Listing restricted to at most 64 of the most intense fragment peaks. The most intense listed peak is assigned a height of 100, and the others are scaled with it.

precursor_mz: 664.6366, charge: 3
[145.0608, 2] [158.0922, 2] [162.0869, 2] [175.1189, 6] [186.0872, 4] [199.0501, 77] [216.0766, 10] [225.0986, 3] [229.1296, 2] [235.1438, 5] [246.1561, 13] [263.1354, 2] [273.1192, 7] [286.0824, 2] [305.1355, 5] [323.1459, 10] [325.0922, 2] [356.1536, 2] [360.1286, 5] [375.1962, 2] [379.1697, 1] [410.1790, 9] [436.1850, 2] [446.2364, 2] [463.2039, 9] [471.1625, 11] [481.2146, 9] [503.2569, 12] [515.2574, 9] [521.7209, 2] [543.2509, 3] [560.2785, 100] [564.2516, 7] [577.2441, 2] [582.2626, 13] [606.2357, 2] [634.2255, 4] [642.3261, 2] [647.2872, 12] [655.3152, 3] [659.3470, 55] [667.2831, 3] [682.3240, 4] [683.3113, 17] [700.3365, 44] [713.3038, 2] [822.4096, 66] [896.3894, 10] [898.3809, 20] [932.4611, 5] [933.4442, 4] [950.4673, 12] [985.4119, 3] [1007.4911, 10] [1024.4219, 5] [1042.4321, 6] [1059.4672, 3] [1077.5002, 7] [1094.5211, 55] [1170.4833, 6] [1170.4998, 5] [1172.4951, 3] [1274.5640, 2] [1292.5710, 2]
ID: ASQ[Deamidated]GWGM[Oxidation]GIHQYQLNER
Estimated confidence: 40%
Observed mass: 1990.888 Da
Annotated peaks: 175.1189 y1+ | 659.3470 y5+ | 822.4096 y6+ | 950.4673 y7+ | 1042.4321 b10+ | 521.7209 b10++ | 1170.4998 b11+ | 667.2831 b12++ | 158.0922 y1-NH3+ | 642.3261 y5-NH3+ | 932.4611 y7-H2O+ | 933.4442 y7-NH3+ | 1024.4219 b10-H2O+ | 577.2441 b11-NH3++

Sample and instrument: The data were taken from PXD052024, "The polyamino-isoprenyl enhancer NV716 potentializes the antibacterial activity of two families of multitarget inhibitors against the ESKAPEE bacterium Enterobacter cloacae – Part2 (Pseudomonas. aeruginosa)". Organism of origin: Pseudomonas aeruginosa BWHPSA046. Recorded for this sample: strain: PAO1; material: total cell lysate; extract: streptavidin enrichment of desthiobiotin-clicked proteins. The digest was prepared with trypsin. The measurements were made on Q Exactive Plus. Fragments with a clear isotope pattern were recalculated as singly charged ions.